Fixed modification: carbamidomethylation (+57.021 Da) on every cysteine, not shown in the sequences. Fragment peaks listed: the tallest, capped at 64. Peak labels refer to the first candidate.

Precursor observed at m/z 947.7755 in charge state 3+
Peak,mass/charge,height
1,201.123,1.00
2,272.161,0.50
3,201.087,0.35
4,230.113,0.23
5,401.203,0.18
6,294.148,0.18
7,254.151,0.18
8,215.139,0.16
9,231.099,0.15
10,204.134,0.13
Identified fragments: int(AE) at 201.087, b2 at 201.123, int(TE) at 231.099, b3-H2O at 254.151, b3 at 272.161, y2 at 294.148, b4 at 401.203
Assignment: SLAEIGFTEEIEETGHTFEENAIM(+15.99)K
Probability: 60%
Precursor neutral mass: 2840.305 Da

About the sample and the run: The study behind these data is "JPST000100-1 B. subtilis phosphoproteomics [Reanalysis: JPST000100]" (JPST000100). Origin (species): Bacillus subtilis. Recorded for this sample: extract: phosphopeptide enrichment. Proteins were cut into peptides with trypsin. Measurements were performed with TripleTOF 5600 as the instrument.